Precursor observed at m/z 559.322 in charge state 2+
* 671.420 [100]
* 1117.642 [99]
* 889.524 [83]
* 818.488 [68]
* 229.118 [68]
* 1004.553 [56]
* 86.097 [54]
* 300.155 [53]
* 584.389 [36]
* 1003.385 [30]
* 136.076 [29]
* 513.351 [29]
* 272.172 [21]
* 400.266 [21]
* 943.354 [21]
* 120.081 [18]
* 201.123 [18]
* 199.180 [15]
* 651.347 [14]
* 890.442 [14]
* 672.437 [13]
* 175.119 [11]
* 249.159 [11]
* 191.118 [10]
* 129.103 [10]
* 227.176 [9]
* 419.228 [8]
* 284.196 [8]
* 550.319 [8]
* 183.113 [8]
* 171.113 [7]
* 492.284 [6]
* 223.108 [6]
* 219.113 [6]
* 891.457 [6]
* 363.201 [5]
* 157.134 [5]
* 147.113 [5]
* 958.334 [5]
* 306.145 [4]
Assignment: LDAFSAIKPR
Confidence in the match: near certain, 99%
Not ruled out: none found
PTMs: none | Theoretical neutral mass: 1116.6291 Da | Order taken from the database: none
Fragment ions: 86.10 Imm-L/I, 120.08 Imm-F, 175.12 y1, 191.12 int AF-CO, 201.12 a2, 219.11 int AF, 229.12 b2, 272.17 y2, 300.16 b3, 306.15 int AFS, 400.27 y3, 419.23 int FSAI, 513.35 y4, 550.32 precursor-H2O++, 584.39 y5, 671.42 y6, 818.49 y7, 889.52 y8, 1004.55 y9, 1117.64 precursor

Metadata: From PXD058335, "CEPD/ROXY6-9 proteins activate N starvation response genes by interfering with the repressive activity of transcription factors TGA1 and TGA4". The sample analysed here came from Arabidopsis thaliana. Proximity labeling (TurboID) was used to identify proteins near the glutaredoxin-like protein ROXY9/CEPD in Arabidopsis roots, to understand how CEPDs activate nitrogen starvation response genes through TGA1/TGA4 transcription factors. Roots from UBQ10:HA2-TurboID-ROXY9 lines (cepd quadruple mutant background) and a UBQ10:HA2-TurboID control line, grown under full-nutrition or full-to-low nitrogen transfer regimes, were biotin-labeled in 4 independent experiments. Sample conditions: strain: Col-0; material: root; treatment: biotin 150 µM, 1 h; extract: streptavidin pull-down of biotinylated proteins. Digestion was done with trypsin. Analysis was carried out on Q Exactive HF. These are deconvoluted peaks, so an ion of higher charge, the precursor included, can appear at its 1+ m/z.